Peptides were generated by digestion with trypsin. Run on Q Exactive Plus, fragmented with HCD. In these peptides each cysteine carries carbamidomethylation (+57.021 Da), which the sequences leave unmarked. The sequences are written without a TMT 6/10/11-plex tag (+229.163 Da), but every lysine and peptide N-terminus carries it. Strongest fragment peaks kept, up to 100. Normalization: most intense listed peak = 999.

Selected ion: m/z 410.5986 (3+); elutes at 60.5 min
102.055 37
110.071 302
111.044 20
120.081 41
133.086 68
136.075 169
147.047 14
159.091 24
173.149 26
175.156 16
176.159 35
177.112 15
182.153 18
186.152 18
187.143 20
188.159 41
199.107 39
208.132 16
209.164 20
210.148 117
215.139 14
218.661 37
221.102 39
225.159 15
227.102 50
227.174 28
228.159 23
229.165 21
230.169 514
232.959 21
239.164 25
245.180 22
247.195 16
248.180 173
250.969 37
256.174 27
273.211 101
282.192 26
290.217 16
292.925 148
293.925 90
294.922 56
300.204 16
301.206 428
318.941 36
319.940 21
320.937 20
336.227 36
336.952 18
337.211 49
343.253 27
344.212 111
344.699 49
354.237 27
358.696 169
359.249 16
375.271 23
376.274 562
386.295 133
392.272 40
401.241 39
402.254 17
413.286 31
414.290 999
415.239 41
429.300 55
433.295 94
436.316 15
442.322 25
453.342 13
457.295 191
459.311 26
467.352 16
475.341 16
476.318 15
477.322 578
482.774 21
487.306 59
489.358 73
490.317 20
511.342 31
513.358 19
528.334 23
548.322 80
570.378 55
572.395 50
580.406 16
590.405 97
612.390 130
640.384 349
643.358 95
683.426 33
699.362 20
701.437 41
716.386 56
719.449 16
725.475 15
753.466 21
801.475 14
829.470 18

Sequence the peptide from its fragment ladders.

Precursor (3+) at m/z 410.5986: neutral mass 1228.774 Da.

y series | from C-terminus | start H2O + H+ (19.018):
y1 376.274: +357.256 = K(+229.16)
y2 477.322: +101.048 = T
y3 590.405: +113.083 = L/I
y4 719.449: +129.044 = E
Last y -> MH+ (whole peptide): 510.33 = a gap, not read here

Beginning at a proton (1.007), read the b ions from the N-terminus:
b1 301.206: +300.199 = A with the terminal +229.16
b2 414.290: +113.084 = L/I
b3 511.342: +97.052 = P
b4 640.384: +129.042 = E
b5 753.466: +113.082 = L/I
Between the last b ion and the whole peptide (MH+ - H2O): 458.30 = a gap (could be K(+229.16) + T, in either order)

Spectrum assigned to ALPELTK (calc. 1228.780 Da). The steps do not tell L from I, so the letters chosen there are not shown by the ladders.

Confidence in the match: probable, 85%
Not ruled out: AIPELTK [outside chance, 15%]
Fragment assignments for the leading candidate: 102.055 (Imm-E), 187.143 (internal LT-CO), 199.107 (internal PE-CO), 215.139 (internal LT), 227.102 (internal PE), 230.169 (whole tag), 239.164 (y2²⁺), 273.211 (a1), 301.206 (b1), 359.249 (y1-NH3), 376.274 (y1), 386.295 (a2), 414.290 (b2), 459.311 (y2-H2O), 477.322 (y2), 511.342 (b3), 572.395 (y3-H2O), 590.405 (y3), 612.390 (a4), 640.384 (b4), 701.437 (y4-H2O), 719.449 (y4), 725.475 (a5), 753.466 (b5)